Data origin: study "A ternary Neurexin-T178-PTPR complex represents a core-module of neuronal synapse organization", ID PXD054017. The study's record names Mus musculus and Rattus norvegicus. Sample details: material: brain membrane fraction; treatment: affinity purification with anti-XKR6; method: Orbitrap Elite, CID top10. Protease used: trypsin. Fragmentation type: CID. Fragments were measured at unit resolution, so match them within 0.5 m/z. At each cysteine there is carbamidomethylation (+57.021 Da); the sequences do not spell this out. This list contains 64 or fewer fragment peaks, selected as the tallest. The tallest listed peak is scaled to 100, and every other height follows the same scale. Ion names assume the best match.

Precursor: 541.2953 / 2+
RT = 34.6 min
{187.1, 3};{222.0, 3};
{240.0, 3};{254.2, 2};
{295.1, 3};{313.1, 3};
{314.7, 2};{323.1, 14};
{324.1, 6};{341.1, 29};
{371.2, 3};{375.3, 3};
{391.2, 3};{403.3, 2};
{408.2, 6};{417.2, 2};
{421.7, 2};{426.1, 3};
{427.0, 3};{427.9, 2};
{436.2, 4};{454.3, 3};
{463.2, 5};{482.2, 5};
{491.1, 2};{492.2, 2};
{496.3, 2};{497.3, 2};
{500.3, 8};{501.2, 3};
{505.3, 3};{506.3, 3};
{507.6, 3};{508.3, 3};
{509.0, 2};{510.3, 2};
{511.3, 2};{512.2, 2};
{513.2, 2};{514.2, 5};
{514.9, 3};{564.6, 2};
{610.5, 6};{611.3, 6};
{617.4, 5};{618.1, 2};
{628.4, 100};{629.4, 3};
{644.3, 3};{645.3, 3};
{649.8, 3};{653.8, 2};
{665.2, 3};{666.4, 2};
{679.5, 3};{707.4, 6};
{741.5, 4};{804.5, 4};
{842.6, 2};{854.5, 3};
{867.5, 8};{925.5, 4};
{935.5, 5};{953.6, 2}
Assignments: [(222.0, "b2-H2O"), (313.1, "a3"), (323.1, "b3-H2O"), (341.1, "b3"), (375.3, "y3"), (436.2, "b4-H2O"), (454.3, "b4"), (611.3, "y5-NH3"), (628.4, "y5"), (629.4, "y5 isotope"), (707.4, "b6"), (741.5, "y6"), (804.5, "b7"), (935.5, "b8")]
Suggested sequence: [Gln->pyro-Glu]-QQTLPRPMK (0.99)
Chemical formula: C47H80N14O13S
Monoisotopic mass: 1080.5750 Da
Bond coverage: 5 of 8
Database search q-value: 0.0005
Order not fixed by the main ion series: Q1-T3, P5-R6